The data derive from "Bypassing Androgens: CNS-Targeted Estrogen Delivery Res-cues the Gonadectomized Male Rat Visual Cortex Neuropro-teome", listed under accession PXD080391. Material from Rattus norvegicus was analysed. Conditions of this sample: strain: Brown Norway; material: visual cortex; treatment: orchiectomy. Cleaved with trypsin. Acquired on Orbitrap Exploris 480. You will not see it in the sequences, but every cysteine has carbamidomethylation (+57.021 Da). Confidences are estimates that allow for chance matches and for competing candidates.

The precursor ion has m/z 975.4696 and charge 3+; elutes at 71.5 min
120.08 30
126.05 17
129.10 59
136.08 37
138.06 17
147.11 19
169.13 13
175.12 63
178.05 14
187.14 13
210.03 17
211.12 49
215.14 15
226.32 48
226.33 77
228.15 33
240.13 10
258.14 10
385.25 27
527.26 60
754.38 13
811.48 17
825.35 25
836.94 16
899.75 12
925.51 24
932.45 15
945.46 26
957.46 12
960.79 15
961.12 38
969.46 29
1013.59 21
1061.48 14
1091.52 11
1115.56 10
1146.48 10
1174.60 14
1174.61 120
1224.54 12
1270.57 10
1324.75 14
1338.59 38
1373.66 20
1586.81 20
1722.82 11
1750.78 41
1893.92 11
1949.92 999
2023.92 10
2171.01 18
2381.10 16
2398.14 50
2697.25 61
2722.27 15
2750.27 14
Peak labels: 120.08 -> immonium F; 136.08 -> immonium Y; 175.12 -> y1; 211.12 -> b2-NH3; 228.15 -> b2; 385.25 -> y3; 527.26 -> b5; 754.38 -> b7; 811.48 -> y7-NH3; 899.75 -> y22^3; 932.45 -> y15^2; 969.46 -> precursor-H2O^3; 1061.48 -> b9; 1174.61 -> y9; 1224.54 -> b10; 1270.57 -> b21^2; 1338.59 -> b11; 1373.66 -> y11-NH3; 1586.81 -> y13; 1750.78 -> b15; 2023.92 -> y16; 2171.01 -> y17; 2381.10 -> y19-NH3; 2398.14 -> y19; 2697.25 -> y22; 2722.27 -> a23; 2750.27 -> b23
Possible peptides:
1. ARPSDQVFCYNPVTDCWSTVRPLR, very likely, 90%
Mods: only the fixed ones; Chemical formula: C127H194N38O38S2; Error: +0.4 ppm; Measured neutral mass: 2923.387 Da; Order not shown by the fragments: A1-R2, P3-D5, Q6-V7, P12-D15, C16-R21, P22-L23